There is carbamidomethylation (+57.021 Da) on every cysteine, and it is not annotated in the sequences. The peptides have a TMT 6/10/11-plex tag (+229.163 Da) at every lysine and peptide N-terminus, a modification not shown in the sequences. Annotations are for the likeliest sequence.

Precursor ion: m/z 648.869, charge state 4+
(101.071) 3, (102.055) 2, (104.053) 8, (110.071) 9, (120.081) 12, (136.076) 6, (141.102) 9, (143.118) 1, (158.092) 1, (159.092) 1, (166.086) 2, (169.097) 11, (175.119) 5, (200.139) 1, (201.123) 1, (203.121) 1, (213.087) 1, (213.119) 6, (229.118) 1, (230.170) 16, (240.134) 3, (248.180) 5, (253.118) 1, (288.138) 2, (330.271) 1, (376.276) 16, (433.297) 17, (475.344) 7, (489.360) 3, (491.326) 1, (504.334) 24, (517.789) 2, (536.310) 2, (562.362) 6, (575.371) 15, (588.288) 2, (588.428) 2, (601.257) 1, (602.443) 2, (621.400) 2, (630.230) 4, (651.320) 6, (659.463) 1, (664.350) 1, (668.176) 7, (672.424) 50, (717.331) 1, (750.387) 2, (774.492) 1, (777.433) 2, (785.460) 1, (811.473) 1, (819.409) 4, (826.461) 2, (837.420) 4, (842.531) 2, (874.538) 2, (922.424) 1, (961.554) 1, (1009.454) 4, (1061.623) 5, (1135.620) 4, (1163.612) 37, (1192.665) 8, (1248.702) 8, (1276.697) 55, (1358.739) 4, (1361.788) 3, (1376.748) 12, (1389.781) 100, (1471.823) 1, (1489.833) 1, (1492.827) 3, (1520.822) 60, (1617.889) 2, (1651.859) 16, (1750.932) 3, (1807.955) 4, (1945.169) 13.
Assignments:
m/z 1389.781: b8
m/z 1520.822: b9
m/z 1276.697: b7
m/z 672.424: y5
m/z 1163.612: b6
m/z 504.334: y3
m/z 433.297: y2
m/z 376.276: y1
m/z 230.170: intact tag
m/z 1651.859: b10
m/z 575.371: y4
m/z 169.097: int. PA
m/z 141.102: int. PA-CO
m/z 1248.702: a7
m/z 104.053: immonium M
m/z 1135.620: a6
m/z 1807.955: b12
m/z 240.134: int. PAA
m/z 1492.827: a9
m/z 1750.932: b11
m/z 1361.788: a8
m/z 874.538: b4
m/z 102.055: immonium E
m/z 517.789: b5(2+)
m/z 842.531: y7
m/z 288.138: int. MVG
Peptide call: SKAECEILMMVGLPAAGK, near certain
Theoretical neutral mass: 2591.4458 Da | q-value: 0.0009 | Measured neutral mass: 2591.447 Da | Stretches of unproven order: S1-E4

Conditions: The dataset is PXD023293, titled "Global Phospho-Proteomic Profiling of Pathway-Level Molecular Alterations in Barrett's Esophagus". The sample under study is from Homo sapiens. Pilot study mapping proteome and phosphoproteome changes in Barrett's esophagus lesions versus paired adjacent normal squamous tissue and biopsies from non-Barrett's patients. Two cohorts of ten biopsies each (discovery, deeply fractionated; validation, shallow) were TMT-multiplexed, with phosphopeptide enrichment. Experimental condition: material: esophageal biopsy; multiplexed: Barrett's esophagus, paired adjacent normal and non-Barrett's control biopsies. Proteins were cut into peptides with trypsin. Instrument used: Q Exactive HF-X. The software merged each recognised isotope cluster into one peak at charge 1.